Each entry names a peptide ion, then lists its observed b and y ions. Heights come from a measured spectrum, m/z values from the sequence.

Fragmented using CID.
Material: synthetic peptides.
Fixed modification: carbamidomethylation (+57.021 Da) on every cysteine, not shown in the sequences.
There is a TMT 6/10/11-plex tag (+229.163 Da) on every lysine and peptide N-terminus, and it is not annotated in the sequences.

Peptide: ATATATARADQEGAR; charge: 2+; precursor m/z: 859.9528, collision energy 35
pk 301.2073 30 [b1]
pk 303.1775 120 [y3]
pk 402.2550 30 [b2]
pk 432.2201 20 [y4]
pk 473.2921 40 [b3]
pk 487.2441 10 [y9²⁺]
pk 560.2787 609 [y5]
pk 573.2865 10 [y11²⁺]
pk 574.3398 40 [b4]
pk 580.3171 160 [b10²⁺]
pk 623.8104 20 [y12²⁺]
pk 644.3464 20 [b11²⁺]
pk 645.3769 40 [b5]
pk 659.3289 30 [y13²⁺]
pk 675.3057 30 [y6]
pk 708.8677 50 [b12²⁺]
pk 709.8528 20 [y14²⁺]
pk 737.3784 40 [b13²⁺]
pk 746.3428 120 [y7]
pk 772.8970 160 [b14²⁺]
pk 817.4617 40 [b7]
pk 973.4810 60 [y9]
pk 1044.6000 20 [b9]
pk 1159.6268 999 [b10]
pk 1246.6134 10 [y12]
pk 1287.6854 20 [b11]
pk 1416.7280 150 [b12]
pk 1418.6982 10 [y14]
pk 1473.7495 20 [b13]
pk 1544.7866 80 [b14]

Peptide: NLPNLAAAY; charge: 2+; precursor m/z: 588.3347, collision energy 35
pk 182.0812 111 [y1]
pk 253.1183 444 [y2]
pk 324.1554 222 [y3]
pk 395.1925 111 [y4]
pk 457.2972 111 [b2]
pk 668.3929 111 [b4]
pk 781.4769 222 [b5]
pk 852.5141 444 [b6]
pk 923.5512 999 [b7]
pk 994.5883 111 [b8]

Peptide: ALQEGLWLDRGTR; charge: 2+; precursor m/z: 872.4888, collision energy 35
pk 333.1881 155 [y3]
pk 359.2037 17 [y6²⁺]
pk 414.2914 52 [b2]
pk 489.2892 482 [y4]
pk 542.3500 69 [b3]
pk 604.3162 52 [y5]
pk 665.8467 52 [y11²⁺]
pk 671.3926 379 [b4]
pk 706.3984 17 [b10²⁺]
pk 717.4002 34 [y6]
pk 728.4140 17 [b5]
pk 734.9091 34 [b11²⁺]
pk 785.4330 293 [b12²⁺]
pk 841.4981 896 [b6]
pk 1027.5774 103 [b7]
pk 1073.5851 172 [y9]
pk 1140.6615 103 [b8]
pk 1255.6884 999 [b9]
pk 1330.6863 17 [y11]
pk 1411.7896 52 [b10]
pk 1443.7703 17 [y12]
pk 1569.8586 86 [b12]

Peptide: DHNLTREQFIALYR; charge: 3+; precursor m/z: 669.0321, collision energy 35
pk 298.6531 97 [b3²⁺]
pk 338.1823 32 [y2]
pk 345.1971 210 [b1]
pk 355.1952 16 [b4²⁺]
pk 405.7190 16 [b5²⁺]
pk 451.2664 32 [y3]
pk 482.2561 32 [b2]
pk 483.7696 81 [b6²⁺]
pk 522.3035 81 [y4]
pk 548.2908 81 [b7²⁺]
pk 596.2990 81 [b3]
pk 598.3328 48 [y9²⁺]
pk 612.3201 97 [b8²⁺]
pk 635.3875 113 [y5]
pk 685.8544 97 [b9²⁺]
pk 705.3986 64 [y11²⁺]
pk 709.3831 48 [b4]
pk 742.3964 161 [b10²⁺]
pk 762.4201 81 [y12²⁺]
pk 777.9149 516 [b11²⁺]
pk 782.4559 97 [y6]
pk 810.4307 32 [b5]
pk 830.9495 999 [y13²⁺]
pk 834.4570 403 [b12²⁺]
pk 910.5145 81 [y7]
pk 915.9886 274 [b13²⁺]
pk 1039.5571 97 [y8]

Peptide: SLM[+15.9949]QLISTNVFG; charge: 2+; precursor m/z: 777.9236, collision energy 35
pk 624.2988 333 [y6]
pk 737.3828 95 [y7]
pk 818.4644 95 [b5]
pk 931.5484 999 [b6]
pk 1018.5804 95 [b7]
pk 1119.6282 95 [b8]

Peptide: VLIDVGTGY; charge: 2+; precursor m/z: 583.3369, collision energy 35
pk 182.0812 129 [y1]
pk 239.1026 419 [y2]
pk 329.2386 48 [b1]
pk 340.1503 193 [y3]
pk 397.1718 435 [y4]
pk 442.3227 97 [b2]
pk 496.2402 322 [y5]
pk 555.4067 999 [b3]
pk 611.2672 242 [y6]
pk 670.4337 467 [b4]
pk 724.3512 48 [y7]
pk 769.5021 758 [b5]
pk 826.5236 387 [b6]
pk 837.4352 16 [y8]
pk 927.5712 774 [b7]
pk 984.5927 354 [b8]

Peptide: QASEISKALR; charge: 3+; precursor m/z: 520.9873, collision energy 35
pk 175.1190 190 [y1]
pk 288.2030 20 [y2]
pk 358.2288 180 [b1]
pk 359.2401 50 [y3]
pk 402.2687 40 [y5²⁺]
pk 429.2659 100 [b2]
pk 458.8107 999 [y6²⁺]
pk 516.2979 40 [b3]
pk 566.8480 80 [y8²⁺]
pk 601.8609 280 [b7²⁺]
pk 602.3666 410 [y9²⁺]
pk 637.3795 709 [b8²⁺]
pk 645.3405 490 [b4]
pk 693.9215 989 [b9²⁺]
pk 716.4980 40 [y4]
pk 758.4246 50 [b5]
pk 803.5300 30 [y5]
pk 845.4566 20 [b6]
pk 916.6141 20 [y6]
pk 1203.7258 20 [y9]

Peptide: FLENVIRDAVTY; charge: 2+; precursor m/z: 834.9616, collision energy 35
pk 283.1288 40 [y2]
pk 377.2386 160 [b1]
pk 490.3227 110 [b2]
pk 551.3345 130 [b7²⁺]
pk 608.8480 999 [b8²⁺]
pk 619.3653 240 [b3]
pk 644.3666 390 [b9²⁺]
pk 646.8459 10 [y11²⁺]
pk 693.9008 729 [b10²⁺]
pk 724.3624 120 [y6]
pk 733.4082 280 [b4]
pk 744.4246 729 [b11²⁺]
pk 936.5149 60 [y8]
pk 945.5607 160 [b6]
pk 1050.5579 280 [y9]
pk 1101.6617 20 [b7]
pk 1179.6005 180 [y10]
pk 1216.6887 20 [b8]
pk 1287.7258 60 [b9]
pk 1292.6844 240 [y11]
pk 1386.7943 140 [b10]

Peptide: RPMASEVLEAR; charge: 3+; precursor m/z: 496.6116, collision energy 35
pk 175.1190 30 [y1]
pk 246.1561 350 [y2]
pk 343.2045 10 [b4²⁺]
pk 375.1987 30 [y3]
pk 386.2713 20 [b1]
pk 437.7351 50 [y8²⁺]
pk 451.2418 120 [b6²⁺]
pk 483.3241 10 [b2]
pk 488.2827 50 [y4]
pk 500.7760 60 [b7²⁺]
pk 557.3181 280 [b8²⁺]
pk 587.3511 70 [y5]
pk 621.8394 999 [b9²⁺]
pk 657.3579 80 [b10²⁺]
pk 716.3937 20 [y6]
pk 803.4258 20 [y7]
pk 901.4763 20 [b6]
pk 1000.5447 20 [b7]

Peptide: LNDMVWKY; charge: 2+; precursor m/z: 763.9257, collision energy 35
pk 343.2543 110 [b1]
pk 412.7470 10 [y4²⁺]
pk 457.2972 80 [b2]
pk 535.7808 40 [y6²⁺]
pk 539.3391 180 [y2]
pk 572.3242 999 [b3]
pk 673.3887 859 [b7²⁺]
pk 703.3646 200 [b4]
pk 725.4184 360 [y3]
pk 802.4330 270 [b5]
pk 824.4868 130 [y4]
pk 955.5273 849 [y5]
pk 988.5123 120 [b6]
pk 1070.5542 100 [y6]
pk 1184.5972 200 [y7]